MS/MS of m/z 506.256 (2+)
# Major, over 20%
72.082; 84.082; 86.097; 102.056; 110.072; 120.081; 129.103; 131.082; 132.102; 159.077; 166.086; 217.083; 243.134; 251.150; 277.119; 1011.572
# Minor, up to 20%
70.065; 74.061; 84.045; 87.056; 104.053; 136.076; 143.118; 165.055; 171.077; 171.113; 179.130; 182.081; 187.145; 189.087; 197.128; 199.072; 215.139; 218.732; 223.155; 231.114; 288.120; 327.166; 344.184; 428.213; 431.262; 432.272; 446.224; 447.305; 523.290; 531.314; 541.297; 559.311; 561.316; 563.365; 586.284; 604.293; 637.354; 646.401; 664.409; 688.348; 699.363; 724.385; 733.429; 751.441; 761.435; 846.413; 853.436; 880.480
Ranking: {"SAESKTIEF": 0.99}
Mods: none
Elemental formula: C44H70N10O17
Calculated mass: 1010.4920 Da
Matched intensity: 60%
Bonds covered: 5 of 8
Interpreted peaks:
74.061 immonium T
84.045 immonium E-H2O
84.082 immonium K-NH3
86.097 immonium L/I
102.056 immonium E
120.081 immonium F
131.082 a2
159.077 b2
166.086 y1
187.145 int TI-CO
189.087 int ES-CO
197.128 int TI-H2O
199.072 int ES-H2O
215.139 int TI
217.083 int ES
243.134 int IE
277.119 y2-H2O
288.120 b3
344.184 int TIE
446.224 int ESKT
586.284 b6-H2O
604.293 b6
637.354 y5
699.363 b7-H2O
724.385 y6
846.413 b8
853.436 y7
Looks chimeric with: HLKALTSEL (2+, m/z 506.30): y1 132.102, b2 251.150, b5 563.365, b6 664.409, b7 751.441, y7 761.435

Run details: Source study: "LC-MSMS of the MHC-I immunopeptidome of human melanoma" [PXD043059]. The sample was prepared from Homo sapiens. No protease digestion was performed before the peptides were measured. The mass spectrometer was orbitrap.